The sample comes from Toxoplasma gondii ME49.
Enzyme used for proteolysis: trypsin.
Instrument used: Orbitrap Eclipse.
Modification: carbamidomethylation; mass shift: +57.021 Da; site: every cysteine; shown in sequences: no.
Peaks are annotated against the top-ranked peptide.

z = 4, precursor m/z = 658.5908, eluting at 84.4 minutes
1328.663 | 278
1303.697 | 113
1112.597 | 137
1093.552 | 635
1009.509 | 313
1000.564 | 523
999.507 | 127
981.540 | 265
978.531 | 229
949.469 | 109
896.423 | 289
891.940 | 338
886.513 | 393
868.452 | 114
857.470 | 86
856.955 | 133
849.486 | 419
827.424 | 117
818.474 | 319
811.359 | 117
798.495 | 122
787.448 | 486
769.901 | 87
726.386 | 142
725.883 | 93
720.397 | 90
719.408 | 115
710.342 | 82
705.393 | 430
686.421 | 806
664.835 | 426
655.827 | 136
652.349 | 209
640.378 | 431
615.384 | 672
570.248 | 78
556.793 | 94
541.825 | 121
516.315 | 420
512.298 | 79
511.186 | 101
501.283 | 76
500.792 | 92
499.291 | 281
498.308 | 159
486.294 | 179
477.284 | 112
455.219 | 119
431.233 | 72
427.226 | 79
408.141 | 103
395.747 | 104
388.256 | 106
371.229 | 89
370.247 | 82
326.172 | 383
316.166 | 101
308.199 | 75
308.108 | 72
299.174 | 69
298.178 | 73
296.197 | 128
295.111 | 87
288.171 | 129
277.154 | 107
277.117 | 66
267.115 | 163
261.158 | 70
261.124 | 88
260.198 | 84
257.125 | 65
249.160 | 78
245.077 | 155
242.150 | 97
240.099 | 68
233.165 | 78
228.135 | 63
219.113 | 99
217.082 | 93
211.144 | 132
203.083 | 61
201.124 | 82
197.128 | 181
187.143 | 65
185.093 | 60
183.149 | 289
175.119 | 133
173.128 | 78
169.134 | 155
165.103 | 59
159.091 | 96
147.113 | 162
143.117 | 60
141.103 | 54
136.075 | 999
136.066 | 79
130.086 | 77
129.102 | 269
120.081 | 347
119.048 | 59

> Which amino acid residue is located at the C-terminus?
Residue: lysine (K).

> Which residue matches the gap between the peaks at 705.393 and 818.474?
A difference of 113.081 is observed; it matches leucine or isoleucine (L/I), residue mass 113.084.

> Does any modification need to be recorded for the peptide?
No modifications to list.

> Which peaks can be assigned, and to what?
129.102 b(2)++; 130.086 y(1)-NH3+; 136.075 immonium Y; 147.113 y(1)+; 183.149 int(PI-CO); 211.144 int(PI); 217.082 int(TD); 228.135 int(VQ); 242.150 int(QL); 245.077 int(DE); 249.160 int(IY-CO); 257.125 int(QQ); 260.198 y(2)+; 267.115 int(YM-CO); 277.154 int(IY); 295.111 int(YM); 299.174 int(AVQ); 308.199 y(5)++; 326.172 int(DPI); 370.247 y(3)-H2O+; 371.229 y(3)-NH3+; 388.256 y(3)+; 408.141 int(DEY); 477.284 b(4)+; 498.308 y(4)-H2O+; 499.291 y(4)-NH3+; 511.186 int(YMTD); 516.315 y(4)+; 556.793 b(9)++; 615.384 y(5)+; 652.349 y(11)++; 655.827 b(11)-H2O++; 664.835 b(11)++; 686.421 y(6)+; 705.393 b(6)+; 769.901 b(13)++; 818.474 b(7)+; 827.424 b(14)++; 849.486 y(7)+; 891.940 b(15)++; 978.531 y(8)+; 981.540 b(8)+; 1093.552 y(9)+; 1112.597 b(9)+; 1303.697 y(11)+; 1328.663 b(11)+

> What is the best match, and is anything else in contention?
KKGYEVIYMTDPIDEYAVQQLK
Confidence: 99%

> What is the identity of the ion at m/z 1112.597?
You are looking at b(9)+ at m/z 1112.597, which corresponds to the first 9 residues (KKGYEVIYM), charge 1+.